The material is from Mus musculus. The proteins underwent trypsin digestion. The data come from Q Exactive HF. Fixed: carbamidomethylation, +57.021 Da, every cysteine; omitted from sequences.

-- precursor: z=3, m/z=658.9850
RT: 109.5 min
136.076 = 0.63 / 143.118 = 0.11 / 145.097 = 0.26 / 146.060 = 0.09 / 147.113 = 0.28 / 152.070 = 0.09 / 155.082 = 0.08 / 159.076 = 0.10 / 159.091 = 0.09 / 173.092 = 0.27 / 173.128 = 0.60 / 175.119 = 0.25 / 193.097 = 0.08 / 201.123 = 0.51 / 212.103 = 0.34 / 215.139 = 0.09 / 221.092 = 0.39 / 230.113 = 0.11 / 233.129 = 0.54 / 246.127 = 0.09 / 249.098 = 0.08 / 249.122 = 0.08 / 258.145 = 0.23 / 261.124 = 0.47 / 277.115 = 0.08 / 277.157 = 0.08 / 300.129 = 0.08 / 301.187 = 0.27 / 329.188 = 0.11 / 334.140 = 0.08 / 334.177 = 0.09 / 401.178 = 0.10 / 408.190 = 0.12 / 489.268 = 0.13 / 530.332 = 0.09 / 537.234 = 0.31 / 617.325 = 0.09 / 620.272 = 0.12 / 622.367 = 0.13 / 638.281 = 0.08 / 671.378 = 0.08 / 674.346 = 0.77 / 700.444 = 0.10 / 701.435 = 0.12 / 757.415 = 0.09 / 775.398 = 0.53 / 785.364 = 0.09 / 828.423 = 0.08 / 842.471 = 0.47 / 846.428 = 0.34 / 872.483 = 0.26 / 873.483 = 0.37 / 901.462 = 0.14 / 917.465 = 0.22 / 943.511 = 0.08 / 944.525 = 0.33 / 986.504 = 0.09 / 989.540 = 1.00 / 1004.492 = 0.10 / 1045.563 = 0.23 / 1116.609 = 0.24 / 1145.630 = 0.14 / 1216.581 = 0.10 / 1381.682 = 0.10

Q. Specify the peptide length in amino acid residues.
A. Peptide length = 18 residues.

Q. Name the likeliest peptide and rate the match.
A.
1. YGIPYFETSAATGQNVEK [near certain]

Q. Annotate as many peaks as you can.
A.
- 674.35: y6
- 136.08: immonium Y
- 775.40: y7
- 221.09: b2
- 212.10: int SAA-H2O
- 846.43: y8
- 537.23: int PYFE
- 147.11: y1
- 258.15: y2-H2O
- 917.47: y9
- 489.27: y4
- 408.19: int PYF
- 230.11: int SAA
- 1216.58: y12-H2O
- 401.18: int TGQN
- 1004.49: y10
- 1381.68: y13
- 617.33: y5
- 986.50: y10-H2O
- 334.18: b3
- 300.13: int GQN
- 638.28: int PYFET
- 828.42: y8-H2O
- 193.10: a2

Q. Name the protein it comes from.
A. Ras-related protein Rab-27B (Rab27b, Q99P58), residues 155 to 172.

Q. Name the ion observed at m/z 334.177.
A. The signal at m/z 334.177 corresponds to b3, namely the first 3 residues (YGI), charge 1+.

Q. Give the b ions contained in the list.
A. b2 and b3.